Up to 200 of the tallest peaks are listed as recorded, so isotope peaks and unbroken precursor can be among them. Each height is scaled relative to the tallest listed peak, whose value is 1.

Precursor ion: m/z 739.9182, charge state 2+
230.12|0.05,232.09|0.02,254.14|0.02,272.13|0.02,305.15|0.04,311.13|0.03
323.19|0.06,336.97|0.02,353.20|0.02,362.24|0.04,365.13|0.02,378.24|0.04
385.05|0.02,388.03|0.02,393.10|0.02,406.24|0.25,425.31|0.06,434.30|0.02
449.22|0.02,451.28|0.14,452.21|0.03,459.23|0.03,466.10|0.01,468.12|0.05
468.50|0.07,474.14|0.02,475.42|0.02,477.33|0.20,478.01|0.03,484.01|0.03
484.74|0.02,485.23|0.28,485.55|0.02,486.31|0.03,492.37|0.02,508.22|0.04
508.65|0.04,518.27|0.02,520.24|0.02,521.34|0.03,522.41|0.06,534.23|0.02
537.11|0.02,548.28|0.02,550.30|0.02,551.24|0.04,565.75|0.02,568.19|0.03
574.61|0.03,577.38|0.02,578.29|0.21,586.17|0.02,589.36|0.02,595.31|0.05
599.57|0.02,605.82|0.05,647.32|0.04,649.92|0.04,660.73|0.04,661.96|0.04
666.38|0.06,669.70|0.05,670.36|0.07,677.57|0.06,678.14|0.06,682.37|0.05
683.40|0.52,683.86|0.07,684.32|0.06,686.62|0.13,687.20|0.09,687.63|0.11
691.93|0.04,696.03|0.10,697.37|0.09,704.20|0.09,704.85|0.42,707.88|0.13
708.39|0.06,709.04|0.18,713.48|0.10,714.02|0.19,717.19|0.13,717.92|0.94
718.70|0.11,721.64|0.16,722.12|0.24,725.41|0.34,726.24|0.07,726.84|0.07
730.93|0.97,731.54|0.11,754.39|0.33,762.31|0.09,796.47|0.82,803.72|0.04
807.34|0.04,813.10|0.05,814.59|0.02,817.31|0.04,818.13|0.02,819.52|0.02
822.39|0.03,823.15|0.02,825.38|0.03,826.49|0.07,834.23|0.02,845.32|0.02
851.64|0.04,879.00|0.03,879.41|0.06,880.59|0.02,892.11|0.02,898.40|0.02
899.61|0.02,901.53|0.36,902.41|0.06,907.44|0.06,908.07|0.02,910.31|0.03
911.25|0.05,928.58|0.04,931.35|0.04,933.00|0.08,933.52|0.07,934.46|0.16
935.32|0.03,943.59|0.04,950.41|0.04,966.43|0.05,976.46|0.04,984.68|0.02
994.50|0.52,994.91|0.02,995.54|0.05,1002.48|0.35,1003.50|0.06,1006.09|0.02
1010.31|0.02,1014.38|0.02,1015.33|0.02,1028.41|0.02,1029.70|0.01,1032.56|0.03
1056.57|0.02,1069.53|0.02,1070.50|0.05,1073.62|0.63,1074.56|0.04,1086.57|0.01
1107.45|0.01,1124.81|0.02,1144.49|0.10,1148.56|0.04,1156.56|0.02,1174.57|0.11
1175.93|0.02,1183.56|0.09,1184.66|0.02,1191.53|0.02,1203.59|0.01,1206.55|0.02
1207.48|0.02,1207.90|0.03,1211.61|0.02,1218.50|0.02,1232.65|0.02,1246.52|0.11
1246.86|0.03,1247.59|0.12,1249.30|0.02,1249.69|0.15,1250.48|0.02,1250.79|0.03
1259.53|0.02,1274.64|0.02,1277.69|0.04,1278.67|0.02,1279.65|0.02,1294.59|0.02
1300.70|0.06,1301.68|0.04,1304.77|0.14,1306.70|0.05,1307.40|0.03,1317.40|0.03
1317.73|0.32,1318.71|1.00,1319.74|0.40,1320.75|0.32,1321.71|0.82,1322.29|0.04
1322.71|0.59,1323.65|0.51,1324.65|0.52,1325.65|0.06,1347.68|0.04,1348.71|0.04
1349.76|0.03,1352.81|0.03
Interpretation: (tmtpro)-TATFAPTPGVGR
Estimated confidence: 99%
Modified residues: a TMTpro tag on the N-terminus; Calculated mass: 1477.8214 Da; Precursor neutral mass: 1477.822 Da
Peaks accounted for: 378.24 -> a1 | 406.24 -> b1 | 451.28 -> y9++ | 459.23 -> b2-H2O | 477.33 -> b2 | 485.23 -> y5 | 578.29 -> b3 | 666.38 -> y7-NH3 | 683.40 -> y7 | 697.37 -> a4 | 725.41 -> b4 | 726.24 -> b4 iso1 | 730.93 -> prec-H2O++ | 754.39 -> y8 | 796.47 -> b5 | 901.53 -> y9 | 902.41 -> y9 iso1 | 994.50 -> b7 | 1002.48 -> y10 | 1003.50 -> y10 iso1 | 1073.62 -> y11 | 1074.56 -> y11 iso1 | 1148.56 -> b9 | 1247.59 -> b10 | 1304.77 -> b11

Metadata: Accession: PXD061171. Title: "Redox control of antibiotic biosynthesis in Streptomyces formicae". The analysed material came from Streptomyces formicae. The study examines how the formicamycin biosynthetic gene cluster in Streptomyces formicae is regulated by its pathway-specific regulators, including the redox-sensitive MarR-family repressor ForJ. Whole-cell proteomics compared wild type with a forJ deletion mutant grown on solid medium, using TMT16plex multiplexing with high-pH reversed-phase fractionation. Sample details: material: whole-cell biomass; medium: SFM agar; time: 5 days growth. Digestion: trypsin. The fragmentation method was CID, and the measurements were made on Orbitrap Eclipse. Fragment tolerance: 0.5 m/z.